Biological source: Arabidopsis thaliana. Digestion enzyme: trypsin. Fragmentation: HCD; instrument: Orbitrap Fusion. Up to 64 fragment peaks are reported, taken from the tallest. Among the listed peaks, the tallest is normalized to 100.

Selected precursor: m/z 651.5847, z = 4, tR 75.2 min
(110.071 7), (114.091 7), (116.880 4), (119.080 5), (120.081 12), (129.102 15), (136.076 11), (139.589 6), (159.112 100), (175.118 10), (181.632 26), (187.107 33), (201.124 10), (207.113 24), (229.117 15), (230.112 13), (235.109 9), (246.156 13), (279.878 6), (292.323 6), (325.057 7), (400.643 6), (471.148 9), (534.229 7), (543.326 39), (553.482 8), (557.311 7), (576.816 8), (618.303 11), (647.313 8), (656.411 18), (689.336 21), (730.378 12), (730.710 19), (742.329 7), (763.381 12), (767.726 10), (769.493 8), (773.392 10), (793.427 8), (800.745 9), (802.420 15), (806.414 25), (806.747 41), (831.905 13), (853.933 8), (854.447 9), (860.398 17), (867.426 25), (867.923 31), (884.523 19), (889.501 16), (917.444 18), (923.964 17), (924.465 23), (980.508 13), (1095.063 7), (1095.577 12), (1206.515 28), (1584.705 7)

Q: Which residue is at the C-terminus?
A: R, arginine.

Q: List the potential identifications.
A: SVVETQLIAHDKEVHDIAWGEAR (99%)

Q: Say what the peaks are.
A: y_1 (175.118) | y_2 (246.156) | y_5 (618.303) | y_6 (689.336) | y_7 (802.420) | y_8 (917.444) | y_13^2 (763.381) | y_14^2 (831.905) | y_15^2 (867.426) | y_16^2 (923.964) | y_17^2 (980.508) | y_19^2 (1095.063) | y_19^3 (730.378) | y_20^3 (773.392) | y_21^3 (806.414) | b_2 (187.107) | a_2 (159.112) | H immonium (110.071) | y_19^3+i (730.710) | y_21^3+i (806.747) | y_15^2+i (867.923) | y_16^2+i (924.465)

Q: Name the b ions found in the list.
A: b2.

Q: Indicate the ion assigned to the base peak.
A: m/z 159.112 is assigned as a_2, that is, the first 2 residues (SV), charge 1+, minus CO.

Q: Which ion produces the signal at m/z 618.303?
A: Ion: y_5. m/z: 618.303. Corresponds to the last 5 residues (WGEAR), charge 1+.